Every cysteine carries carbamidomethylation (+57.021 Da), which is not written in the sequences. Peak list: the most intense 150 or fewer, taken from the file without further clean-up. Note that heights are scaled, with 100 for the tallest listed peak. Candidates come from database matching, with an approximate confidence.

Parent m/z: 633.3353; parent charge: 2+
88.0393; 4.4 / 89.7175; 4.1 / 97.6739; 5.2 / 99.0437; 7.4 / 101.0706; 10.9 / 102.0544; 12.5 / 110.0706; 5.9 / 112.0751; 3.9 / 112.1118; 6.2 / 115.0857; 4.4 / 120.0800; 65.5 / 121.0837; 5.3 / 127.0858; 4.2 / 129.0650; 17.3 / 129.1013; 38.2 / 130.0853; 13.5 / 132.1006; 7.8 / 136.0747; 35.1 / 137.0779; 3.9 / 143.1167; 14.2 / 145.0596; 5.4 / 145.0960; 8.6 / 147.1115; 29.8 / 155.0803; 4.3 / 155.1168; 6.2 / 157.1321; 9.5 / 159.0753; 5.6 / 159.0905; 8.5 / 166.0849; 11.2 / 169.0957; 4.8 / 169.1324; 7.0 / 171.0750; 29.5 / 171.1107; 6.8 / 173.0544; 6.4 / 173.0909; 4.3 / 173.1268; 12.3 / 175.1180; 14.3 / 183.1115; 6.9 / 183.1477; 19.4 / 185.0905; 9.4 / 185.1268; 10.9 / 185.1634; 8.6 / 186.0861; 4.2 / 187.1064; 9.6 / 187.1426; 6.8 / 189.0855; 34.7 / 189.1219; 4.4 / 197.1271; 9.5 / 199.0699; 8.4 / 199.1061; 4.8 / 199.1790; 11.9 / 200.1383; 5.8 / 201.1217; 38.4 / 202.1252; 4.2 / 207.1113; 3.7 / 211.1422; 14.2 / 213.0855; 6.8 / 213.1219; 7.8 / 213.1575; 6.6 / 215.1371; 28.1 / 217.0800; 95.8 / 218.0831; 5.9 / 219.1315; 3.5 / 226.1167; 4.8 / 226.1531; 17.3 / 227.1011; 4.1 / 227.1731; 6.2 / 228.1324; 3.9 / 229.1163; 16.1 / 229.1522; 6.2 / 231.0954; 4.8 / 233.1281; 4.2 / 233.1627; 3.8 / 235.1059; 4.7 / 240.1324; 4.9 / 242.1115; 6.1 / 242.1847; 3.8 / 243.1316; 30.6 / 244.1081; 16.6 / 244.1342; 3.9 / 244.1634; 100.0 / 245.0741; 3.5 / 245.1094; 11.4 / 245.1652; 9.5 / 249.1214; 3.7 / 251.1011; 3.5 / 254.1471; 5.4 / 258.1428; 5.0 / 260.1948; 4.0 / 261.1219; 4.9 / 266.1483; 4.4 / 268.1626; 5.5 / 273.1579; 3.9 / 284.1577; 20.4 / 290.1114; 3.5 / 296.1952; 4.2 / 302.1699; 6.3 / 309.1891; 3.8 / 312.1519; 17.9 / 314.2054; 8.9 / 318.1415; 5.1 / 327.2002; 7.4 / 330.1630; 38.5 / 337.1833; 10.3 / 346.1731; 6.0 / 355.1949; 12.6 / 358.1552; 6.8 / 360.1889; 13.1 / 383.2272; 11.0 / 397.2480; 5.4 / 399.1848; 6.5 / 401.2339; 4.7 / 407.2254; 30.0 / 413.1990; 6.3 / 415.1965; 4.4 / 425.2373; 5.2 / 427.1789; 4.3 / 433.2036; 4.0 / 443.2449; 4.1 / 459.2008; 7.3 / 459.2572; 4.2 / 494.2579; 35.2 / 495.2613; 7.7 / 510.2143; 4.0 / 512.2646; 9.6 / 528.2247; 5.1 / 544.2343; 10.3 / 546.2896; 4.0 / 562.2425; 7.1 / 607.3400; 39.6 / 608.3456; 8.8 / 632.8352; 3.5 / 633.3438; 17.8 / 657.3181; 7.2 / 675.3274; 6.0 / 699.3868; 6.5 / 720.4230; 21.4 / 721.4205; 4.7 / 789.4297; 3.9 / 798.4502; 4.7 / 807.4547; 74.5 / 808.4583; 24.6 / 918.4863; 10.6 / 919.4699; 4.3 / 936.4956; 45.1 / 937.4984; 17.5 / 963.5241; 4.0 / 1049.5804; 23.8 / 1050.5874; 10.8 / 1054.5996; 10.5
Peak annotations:
* 102.0544 = imm E
* 129.1013 = y1-H2O
* 130.0853 = y1-NH3
* 136.0747 = imm Y
* 137.0779 = imm Y iso1
* 147.1115 = y1
* 173.1268 = internal SI-CO
* 183.1115 = internal SI-H2O
* 189.0855 = a2
* 199.0699 = b2-H2O
* 199.1790 = internal IL-CO
* 201.1217 = internal SI
* 202.1252 = internal SI iso1
* 215.1371 = internal LE-CO
* 217.0800 = b2
* 218.0831 = b2 iso1
* 226.1531 = y2-H2O
* 227.1731 = internal IL
* 229.1163 = internal N(+0.98)L
* 233.1281 = internal YP-CO
* 243.1316 = internal LE
* 244.1342 = internal LE iso1
* 244.1634 = y2
* 245.1652 = y2 iso1
* 251.1011 = internal SY
* 261.1219 = internal YP
* 296.1952 = internal SIL-H2O
* 302.1699 = a3
* 312.1519 = b3-H2O
* 314.2054 = internal SIL
* 330.1630 = b3
* 358.1552 = internal N(+0.98)LE
* 401.2339 = internal SILS
* 407.2254 = y3
* 443.2449 = internal LESI
* 459.2008 = b4
* 494.2579 = y4
* 495.2613 = y4 iso1
* 528.2247 = b5-H2O
* 607.3400 = y5
* 608.3456 = y5 iso1
* 720.4230 = y6
* 721.4205 = y6 iso1
* 807.4547 = y7
* 808.4583 = y7 iso1
* 918.4863 = y8-H2O
* 919.4699 = y8-NH3
* 936.4956 = y8
* 937.4984 = y8 iso1
* 1049.5804 = y9
* 1050.5874 = y9 iso1
Interpretation: TN(+0.98)LESILSYPK 99%
Mods: deamidation on N2
Precursor error: +0.8 ppm
Bond coverage: 9 of 10
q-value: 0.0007
Protein's organism: Homo sapiens
Observed mass: 1264.656 Da
Residues whose order the peaks leave open: T1-N2

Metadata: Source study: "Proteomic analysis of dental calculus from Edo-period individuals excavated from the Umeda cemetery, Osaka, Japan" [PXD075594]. Organism(s): Homo sapiens. Calculus (<10 mg) decalcified with EDTA (Tryps-IN protocol); EDTA supernatant and washed pellet fractions digested with trypsin and Lys-C, C18 StageTip cleanup; LC-MS/MS on Orbitrap Q Exactive Plus. The peptides come from proteins digested with trypsin. Recorded with HCD fragmentation (instrument: Q Exactive Plus).